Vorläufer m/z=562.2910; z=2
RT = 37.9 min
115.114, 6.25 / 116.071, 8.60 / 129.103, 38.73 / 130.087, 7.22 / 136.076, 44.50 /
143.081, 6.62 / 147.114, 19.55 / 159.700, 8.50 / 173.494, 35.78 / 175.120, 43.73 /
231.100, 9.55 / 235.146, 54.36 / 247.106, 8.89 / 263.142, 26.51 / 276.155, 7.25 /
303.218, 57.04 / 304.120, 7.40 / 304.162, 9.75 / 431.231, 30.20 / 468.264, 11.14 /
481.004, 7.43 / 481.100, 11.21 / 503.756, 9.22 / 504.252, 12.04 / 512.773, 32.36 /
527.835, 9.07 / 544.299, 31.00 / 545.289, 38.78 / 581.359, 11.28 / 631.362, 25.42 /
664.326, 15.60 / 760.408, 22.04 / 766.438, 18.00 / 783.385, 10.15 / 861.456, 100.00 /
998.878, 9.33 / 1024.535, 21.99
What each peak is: 136.08 (imm Y), 175.12 (y1), 231.10 (internal TE), 235.15 (a2), 263.14 (b2), 303.22 (y2), 431.23 (y7++), 503.76 (y8-H2O++), 504.25 (y8-NH3++), 512.77 (y8++), 631.36 (y5), 760.41 (y6), 861.46 (y7), 1024.54 (y8)
Putative IDs:
1) VYTENVDKR | 99%
Mods: none; Chemical formula: C48H78N14O17; Calculated mass: 1122.5669 Da; Error: +0.5 ppm; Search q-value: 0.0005; From protein: Extended synaptotagmin-2 (ESYT2, A0FGR8); Position in protein: 254-262; Species: Homo sapiens; Measured neutral mass: 1122.567 Da

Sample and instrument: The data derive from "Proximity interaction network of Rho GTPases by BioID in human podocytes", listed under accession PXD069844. The sample was obtained from Homo sapiens. Sample conditions: material: immortalized podocytes, streptavidin pulldown; treatment: BioID bait Rac1; genotype: wild type. The proteins had been digested by trypsin. MS/MS acquired on Orbitrap Fusion.